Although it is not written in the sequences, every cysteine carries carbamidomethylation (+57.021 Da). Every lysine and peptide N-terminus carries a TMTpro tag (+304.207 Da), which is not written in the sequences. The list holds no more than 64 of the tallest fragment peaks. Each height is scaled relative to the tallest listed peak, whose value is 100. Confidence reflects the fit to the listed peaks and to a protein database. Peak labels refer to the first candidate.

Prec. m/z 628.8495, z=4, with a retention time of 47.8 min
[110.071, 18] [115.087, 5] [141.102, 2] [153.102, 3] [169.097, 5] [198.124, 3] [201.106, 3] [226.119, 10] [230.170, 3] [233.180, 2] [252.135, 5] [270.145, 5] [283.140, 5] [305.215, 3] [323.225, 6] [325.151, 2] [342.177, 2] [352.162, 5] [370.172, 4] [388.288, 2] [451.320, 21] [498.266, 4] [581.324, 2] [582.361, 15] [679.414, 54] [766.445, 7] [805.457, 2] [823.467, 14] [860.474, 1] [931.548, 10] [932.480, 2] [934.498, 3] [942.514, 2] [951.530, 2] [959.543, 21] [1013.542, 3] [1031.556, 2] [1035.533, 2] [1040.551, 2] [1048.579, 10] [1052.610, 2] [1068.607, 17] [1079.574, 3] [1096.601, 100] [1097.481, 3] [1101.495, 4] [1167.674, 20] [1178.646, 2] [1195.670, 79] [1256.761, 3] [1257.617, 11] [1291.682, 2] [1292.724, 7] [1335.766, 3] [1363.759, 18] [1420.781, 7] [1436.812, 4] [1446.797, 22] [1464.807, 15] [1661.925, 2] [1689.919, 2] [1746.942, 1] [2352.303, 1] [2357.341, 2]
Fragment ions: 451.320 -> y1 | 582.361 -> y2 | 679.414 -> y3 | 766.445 -> y4 | 823.467 -> y5 | 951.530 -> y6 | 1048.579 -> y7 | 860.474 -> b6 | 959.543 -> b7 | 1096.601 -> b8 | 1195.670 -> b9 | 1292.724 -> b10 | 1363.759 -> b11 | 1464.807 -> b12 | 1689.919 -> b14 | 1746.942 -> b15 | 805.457 -> y5-H2O | 934.498 -> y6-NH3 | 942.514 -> b7-NH3 | 1079.574 -> b8-NH3 | 1178.646 -> b9-NH3 | 1446.797 -> b12-H2O | 931.548 -> a7 | 1068.607 -> a8 | 1167.674 -> a9 | 1335.766 -> a11 | 1436.812 -> a12 | 1661.925 -> a14 | 141.102 -> internal PA-CO | 169.097 -> internal PA | 198.124 -> internal PQ-CO | 226.119 -> internal PQ | 252.135 -> internal PAT-H2O | 270.145 -> internal PAT | 283.140 -> internal PQG | 370.172 -> internal PQGS | 110.071 -> immonium H | 305.215 -> tag ion
Proposed peptide: RGPGMGVHVPATPQGSPMK
Confidence: almost certain
PTMs: only the fixed ones
Theoretical neutral mass: 2511.3699 Da
Mass error: -0.4 ppm
Source protein: Tubulin-specific chaperone cofactor E-like protein (Tbcel, Q5PQJ7)
Species: Rattus norvegicus
Precursor neutral mass: 2511.369 Da

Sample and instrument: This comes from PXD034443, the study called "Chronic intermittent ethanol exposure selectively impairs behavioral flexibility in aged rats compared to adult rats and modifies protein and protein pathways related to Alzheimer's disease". Source organism: Rattus norvegicus. Cleaved with trypsin. Instrument | Q Exactive HF.